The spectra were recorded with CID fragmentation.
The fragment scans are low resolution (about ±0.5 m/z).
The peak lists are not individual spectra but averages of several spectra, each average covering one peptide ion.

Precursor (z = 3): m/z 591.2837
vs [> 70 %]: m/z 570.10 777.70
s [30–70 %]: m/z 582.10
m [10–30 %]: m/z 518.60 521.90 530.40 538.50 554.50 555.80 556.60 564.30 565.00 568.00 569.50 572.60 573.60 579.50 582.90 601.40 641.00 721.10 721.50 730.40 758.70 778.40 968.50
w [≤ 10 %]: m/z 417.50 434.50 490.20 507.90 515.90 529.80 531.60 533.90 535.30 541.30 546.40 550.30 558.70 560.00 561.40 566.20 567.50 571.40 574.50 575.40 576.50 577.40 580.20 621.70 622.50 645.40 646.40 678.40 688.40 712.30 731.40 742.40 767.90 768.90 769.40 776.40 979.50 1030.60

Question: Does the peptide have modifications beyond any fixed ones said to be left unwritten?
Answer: Yes, report oxidation on M2 and carbamidomethylation on C4.

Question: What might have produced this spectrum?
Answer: AM(+15.99)LC(+57.02)HIYHEALQNR
How sure: 0.99
Not ruled out: none

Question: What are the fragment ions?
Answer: 515.90 = y8^2, 521.90 = b8^2, 530.40 = y4, 572.60 = y9^2, 601.40 = y5, 621.70 = b10^2, 641.00 = y10^2, 678.40 = b11^2, 721.10 = y11^2, 730.40 = y6, 731.40 = y6+i, 777.70 = y12^2, 1030.60 = y8

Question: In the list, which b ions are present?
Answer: b8, b10 and b11.

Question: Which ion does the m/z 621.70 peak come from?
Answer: m/z 621.70: b10^2, the first 10 residues (AMLCHIYHEA), charge 2+.

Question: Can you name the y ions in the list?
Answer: y4, y5, y6, y8, y9, y10, y11 and y12.

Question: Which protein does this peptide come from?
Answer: Eukaryotic translation initiation factor 3 subunit C (nip1, O14164), residues 576 to 589.